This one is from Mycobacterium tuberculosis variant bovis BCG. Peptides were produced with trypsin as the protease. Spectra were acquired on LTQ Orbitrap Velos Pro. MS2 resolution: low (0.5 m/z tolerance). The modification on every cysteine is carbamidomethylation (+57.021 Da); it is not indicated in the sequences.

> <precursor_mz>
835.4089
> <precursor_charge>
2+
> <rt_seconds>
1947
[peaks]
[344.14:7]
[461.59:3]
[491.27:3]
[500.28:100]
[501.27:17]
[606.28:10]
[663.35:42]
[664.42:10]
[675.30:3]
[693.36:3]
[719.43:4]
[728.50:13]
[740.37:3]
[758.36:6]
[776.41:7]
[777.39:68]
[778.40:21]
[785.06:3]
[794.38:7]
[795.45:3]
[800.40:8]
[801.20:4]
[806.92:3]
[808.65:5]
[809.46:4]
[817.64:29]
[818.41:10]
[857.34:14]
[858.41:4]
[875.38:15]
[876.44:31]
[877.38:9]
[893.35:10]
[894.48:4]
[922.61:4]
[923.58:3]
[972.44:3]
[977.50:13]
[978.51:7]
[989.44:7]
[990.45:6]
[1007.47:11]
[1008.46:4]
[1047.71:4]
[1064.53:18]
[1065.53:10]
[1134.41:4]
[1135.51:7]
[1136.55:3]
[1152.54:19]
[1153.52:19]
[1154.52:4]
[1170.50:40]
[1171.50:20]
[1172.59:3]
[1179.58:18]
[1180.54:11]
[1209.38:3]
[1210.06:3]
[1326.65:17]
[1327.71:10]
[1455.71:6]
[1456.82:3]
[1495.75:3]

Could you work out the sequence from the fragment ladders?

Precursor neutral mass is 1668.803 Da (m/z 835.4089, charge state 2+).

y-ion series, C-terminus onward, starting at 19.018 (water plus a proton):
y? 500.28: +481.26 = a gap, not read here
y? 663.35: +163.07 = Y
y? 777.39: +114.04 = N
y? 876.44: +99.05 = V
y? 977.50: +101.06 = T
y? 1064.53: +87.03 = S
y? 1179.58: +115.05 = D
y? 1326.65: +147.07 = F
y? 1455.71: +129.06 = E
Step from the last y ion to MH+: 214.10 = tentatively D + V, or L/I + T, order unknown

The b ladder begins at 1.007 (a proton) and is read from the N-terminus:
b? 344.14: +343.13 = a gap, not read here
b? 491.27: +147.13 = F
b? 606.28: +115.01 = D
b? 693.36: +87.08 = S
b? 794.38: +101.02 = T
b? 893.35: +98.97 = V
b? 1007.47: +114.12 = N
b? 1170.50: +163.03 = Y
b? 1495.75: +325.25 = a gap, not read here
Last b ion to MH+ minus water: 156.05 = R

That gives (214.10 Da)EFDSTVNY(325.25 Da)R; these steps do not settle the rest.

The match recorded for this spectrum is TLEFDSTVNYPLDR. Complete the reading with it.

- TL: calculated 214.132, observed 214.10
- PLD: calculated 325.164, observed 325.25
Whole peptide: calculated 1668.800 Da, measured 1668.803.

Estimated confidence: very strong, 99%
Identified fragments: 500.28 -> y4+, 663.35 -> y5+, 777.39 -> y6+, 876.44 -> y7+, 977.50 -> y8+, 1064.53 -> y9+, 1179.58 -> y10+, 1326.65 -> y11+, 1455.71 -> y12+, 728.50 -> y12++, 785.06 -> y13++, 344.14 -> b3+, 491.27 -> b4+, 606.28 -> b5+, 693.36 -> b6+, 794.38 -> b7+, 893.35 -> b8+, 1007.47 -> b9+, 1170.50 -> b10+, 1495.75 -> b13+, 675.30 -> b6-H2O+, 875.38 -> b8-H2O+, 989.44 -> b9-H2O+, 1152.54 -> b10-H2O+, 501.27 -> y4+ 13C, 664.42 -> y5+ 13C, 778.40 -> y6+ 13C, 795.45 -> b7+ 13C, 877.38 -> y7+ 13C, 894.48 -> b8+ 13C, 978.51 -> y8+ 13C, 1008.46 -> b9+ 13C, 1065.53 -> y9+ 13C, 1171.50 -> b10+ 13C, 1180.54 -> y10+ 13C, 1327.71 -> y11+ 13C, 1456.82 -> y12+ 13C